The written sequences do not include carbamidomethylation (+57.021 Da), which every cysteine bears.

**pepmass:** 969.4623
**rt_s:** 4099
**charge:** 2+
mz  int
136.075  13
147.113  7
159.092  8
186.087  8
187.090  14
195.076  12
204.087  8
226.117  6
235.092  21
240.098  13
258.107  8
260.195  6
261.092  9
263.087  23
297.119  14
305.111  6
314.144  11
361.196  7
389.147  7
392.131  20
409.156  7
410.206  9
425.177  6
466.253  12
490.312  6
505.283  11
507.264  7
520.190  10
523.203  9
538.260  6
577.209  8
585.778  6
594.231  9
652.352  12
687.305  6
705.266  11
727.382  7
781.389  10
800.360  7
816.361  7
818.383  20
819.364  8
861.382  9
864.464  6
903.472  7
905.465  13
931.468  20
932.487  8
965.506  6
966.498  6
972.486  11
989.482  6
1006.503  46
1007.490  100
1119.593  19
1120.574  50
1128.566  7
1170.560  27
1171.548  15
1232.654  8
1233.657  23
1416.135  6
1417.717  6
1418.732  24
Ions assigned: 147.113 y1 +K, 260.195 y2 +L, 505.283 y4 +NM, 652.352 y5 +F, 781.389 y6 +E, 1007.490 y8 +PQ[Deamidated], 1120.574 y9 +L, 1233.657 y10 +I, 1418.732 y12 +GQ, 263.087 b2 +MM, 392.131 b3 +E, 520.190 b4 +Q, 577.209 b5 +G, 705.266 b6 +Q, 989.482 y8-H2O, 235.092 a2, 186.087 internal-QG, 240.098 internal-EQ-H2O, 258.107 internal-EQ, 261.092 internal-ME, 314.144 internal-QGQ, 389.147 internal-MEQ
Best hit: MMEQGQILPQ[Deamidated]EFNMLK
Confidence in the match: 0.95
Competing matches: -
Modified residues: deamidation on Q10; Molecular formula: C84H136N20O26S3; Theoretical neutral mass: 1936.9097 Da; Share of listed intensity explained: 48%; Bond coverage: 12 of 15; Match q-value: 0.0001; Protein match: Uncharacterized protein (PSYICH_LOCUS1754, A0A9P0CJC7); Location: 438-453; Protein's organism: Psylliodes chrysocephalus; Order taken from the database: P9-Q10, N13-M14

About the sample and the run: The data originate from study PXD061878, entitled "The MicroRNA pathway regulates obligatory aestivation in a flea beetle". This one is from Psylliodes chrysocephalus. The sample: material: whole body, adult females (pool of 4). Peptides were produced with trypsin as the protease. Mass spectrometer Q Exactive, fragmentation HCD.